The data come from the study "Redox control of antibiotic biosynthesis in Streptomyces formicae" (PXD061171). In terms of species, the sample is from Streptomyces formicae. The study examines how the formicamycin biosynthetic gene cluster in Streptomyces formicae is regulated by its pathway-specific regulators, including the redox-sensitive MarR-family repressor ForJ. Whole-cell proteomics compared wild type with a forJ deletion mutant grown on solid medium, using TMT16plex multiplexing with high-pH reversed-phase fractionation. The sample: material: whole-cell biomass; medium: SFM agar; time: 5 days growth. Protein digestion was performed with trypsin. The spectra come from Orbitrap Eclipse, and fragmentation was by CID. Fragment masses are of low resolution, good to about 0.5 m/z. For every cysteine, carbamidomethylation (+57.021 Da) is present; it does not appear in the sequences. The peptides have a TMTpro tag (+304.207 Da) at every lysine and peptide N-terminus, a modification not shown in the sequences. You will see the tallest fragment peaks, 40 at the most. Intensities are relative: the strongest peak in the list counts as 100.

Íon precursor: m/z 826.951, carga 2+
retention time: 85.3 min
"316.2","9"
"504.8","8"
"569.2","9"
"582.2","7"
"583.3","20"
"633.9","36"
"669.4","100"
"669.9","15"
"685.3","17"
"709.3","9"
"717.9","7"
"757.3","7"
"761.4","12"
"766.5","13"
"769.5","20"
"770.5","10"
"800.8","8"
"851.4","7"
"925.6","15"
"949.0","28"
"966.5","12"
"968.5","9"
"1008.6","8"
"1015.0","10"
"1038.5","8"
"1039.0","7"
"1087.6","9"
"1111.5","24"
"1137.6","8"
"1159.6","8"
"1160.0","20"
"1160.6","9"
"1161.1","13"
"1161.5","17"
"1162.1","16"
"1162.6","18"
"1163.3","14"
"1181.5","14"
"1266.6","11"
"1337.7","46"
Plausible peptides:
#1 WGHPLLEEAPSL 0.99
Monoisotopic mass: 1651.8894 Da | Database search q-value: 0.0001 | Species: Streptomyces formicae | Observed mass: 1651.887 Da | Order taken from the database: G2-H3, P4-L6
Identified fragments:
* 669.4 = b(9)++
* 1337.7 = b(9)
* 633.9 = b(8)++
* 1162.6 = y(11)
* 685.3 = b(3)
* 761.4 = b(11)++
* 1266.6 = b(8)
* 316.2 = y(3)
* 968.5 = y(9)
* 1087.6 = y(10)-H2O
* 504.8 = b(6)++
* 1137.6 = b(7)
* 1008.6 = b(6)
* 582.2 = y(11)++
* 717.9 = b(10)++